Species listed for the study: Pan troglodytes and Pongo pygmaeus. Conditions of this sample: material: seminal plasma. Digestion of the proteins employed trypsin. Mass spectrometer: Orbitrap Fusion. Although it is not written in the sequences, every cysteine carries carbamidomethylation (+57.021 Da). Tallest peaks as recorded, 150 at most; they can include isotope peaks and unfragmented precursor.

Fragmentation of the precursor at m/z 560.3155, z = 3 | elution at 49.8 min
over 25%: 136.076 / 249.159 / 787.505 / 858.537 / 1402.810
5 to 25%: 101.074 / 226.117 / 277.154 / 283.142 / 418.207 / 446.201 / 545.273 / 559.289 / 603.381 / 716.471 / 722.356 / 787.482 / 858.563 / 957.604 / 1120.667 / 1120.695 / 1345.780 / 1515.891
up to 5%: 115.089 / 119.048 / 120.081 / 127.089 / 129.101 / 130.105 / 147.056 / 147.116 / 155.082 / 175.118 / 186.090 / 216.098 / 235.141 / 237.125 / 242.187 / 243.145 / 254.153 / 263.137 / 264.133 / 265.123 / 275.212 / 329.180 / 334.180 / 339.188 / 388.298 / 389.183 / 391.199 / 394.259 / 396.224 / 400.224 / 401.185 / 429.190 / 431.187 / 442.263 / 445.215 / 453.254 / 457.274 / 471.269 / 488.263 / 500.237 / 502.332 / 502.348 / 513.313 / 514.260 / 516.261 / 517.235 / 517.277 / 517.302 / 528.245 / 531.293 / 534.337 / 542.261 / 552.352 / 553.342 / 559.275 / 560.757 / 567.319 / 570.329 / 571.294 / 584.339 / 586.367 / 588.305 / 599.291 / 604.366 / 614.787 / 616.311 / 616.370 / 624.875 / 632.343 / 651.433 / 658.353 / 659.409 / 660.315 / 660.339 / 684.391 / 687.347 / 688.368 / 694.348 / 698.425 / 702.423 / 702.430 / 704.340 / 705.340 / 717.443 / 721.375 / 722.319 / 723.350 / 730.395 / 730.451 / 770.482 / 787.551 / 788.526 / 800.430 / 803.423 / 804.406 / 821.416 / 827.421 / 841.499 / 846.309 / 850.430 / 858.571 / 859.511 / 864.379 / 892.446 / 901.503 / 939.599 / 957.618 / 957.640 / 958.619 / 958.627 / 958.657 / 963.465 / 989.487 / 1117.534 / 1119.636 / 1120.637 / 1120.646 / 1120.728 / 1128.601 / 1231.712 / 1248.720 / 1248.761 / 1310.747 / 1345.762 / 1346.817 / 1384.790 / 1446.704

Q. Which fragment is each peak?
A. y2 +KK 275.212; y3 +L 388.298; y4 +N 502.332; y5 +T 603.381; y6 +I 716.471; y7 +A 787.505; y7 2+ 394.259; y8 +A 858.537; y9 +V 957.604; y10 +Y 1120.667; y11 +Q 1248.720; y11 2+ 624.875; y12 +P 1345.780; y13 +G 1402.810; y14 +L 1515.891; b2 +YL 277.154; b3 +G 334.180; b6 +PQY 722.356; b7 +V 821.416; b8 +A 892.446; y1-H2O 129.101; y5-NH3 586.367; y7-NH3 770.482; y8-NH3 841.499; y9-H2O 939.599; y11-NH3 1231.712; y13-H2O 1384.790; b5-NH3 542.261; b6-H2O 704.340; b7-NH3 804.406; a2 249.159; internal GP 155.082; internal TN 216.098; internal PQ 226.117; internal LK 242.187; internal YV 263.137; internal ITN 329.180; internal PQY 389.183; internal QYV 391.199; internal LGPQ 396.224; internal ITNL 442.263; internal GPQY 446.201; internal TNLK 457.274; internal PQYVA 559.289; imm. Y 136.076

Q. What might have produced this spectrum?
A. YLGPQYVAAITNLKK 0.99

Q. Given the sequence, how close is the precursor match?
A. Theory gives m/z 560.3224; the error is then -12.3 ppm.